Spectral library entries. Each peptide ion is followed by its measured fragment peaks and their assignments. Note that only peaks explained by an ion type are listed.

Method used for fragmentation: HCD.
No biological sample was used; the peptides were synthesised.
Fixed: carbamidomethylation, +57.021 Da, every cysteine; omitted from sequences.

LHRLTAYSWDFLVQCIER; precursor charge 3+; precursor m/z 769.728
- 120.081 | 345 immonium F;
- 136.075 | 132 immonium Y;
- 159.091 | 189 immonium W;
- 175.117 | 171 y1;
- 304.163 | 106 y2;
- 471.758 | 149 b8++;
- 577.275 | 312 y4;
- 622.313 | 999 b10++;
- 687.331 | 169 y5-H2O;
- 695.846 | 623 b11++;
- 705.334 | 707 y5;
- 752.396 | 517 b12++;
- 804.405 | 928 y6;
- 855.479 | 244 b7;
- 917.486 | 493 y7;
- 924.493 | 152 b8-H2O;
- 942.497 | 207 b8;
- 1064.552 | 365 y8;
- 1179.577 | 245 y9;
- 1243.633 | 341 b10;
- 1390.682 | 150 b11
Confidence: near certain

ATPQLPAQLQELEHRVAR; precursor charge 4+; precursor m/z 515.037
- 110.071 | 162 immonium H;
- 145.097 | 259 a2;
- 169.097 | 94 int(PA);
- 173.092 | 202 b2;
- 175.119 | 378 y1;
- 198.123 | 113 int(PQ-CO);
- 226.119 | 823 int(PQ);
- 242.150 | 100 a3;
- 297.155 | 225 int(PAQ);
- 319.696 | 238 y5++;
- 339.203 | 600 int(PQL);
- 410.242 | 88 int(QLPA);
- 440.759 | 269 y7++;
- 493.276 | 93 b5-H2O;
- 496.277 | 116 y8-H2O++;
- 505.281 | 460 y8++;
- 507.294 | 209 int(PQLPA);
- 560.308 | 140 y9-H2O++;
- 560.798 | 333 y9-NH3++;
- 569.310 | 712 y9++;
- 608.337 | 117 b6;
- 617.343 | 87 y10-NH3++;
- 621.357 | 95 y5-NH3;
- 625.852 | 586 y10++;
- 635.350 | 184 int(PQLPAQ);
- 681.365 | 233 y11-NH3++;
- 689.877 | 168 y11++;
- 725.396 | 173 y12++;
- 750.400 | 69 y6-NH3;
- 765.414 | 126 y13-NH3++;
- 773.927 | 999 y13++;
- 830.467 | 294 y14++;
- 885.976 | 89 y15-NH3++;
- 894.497 | 84 y15++
Confidence: near certain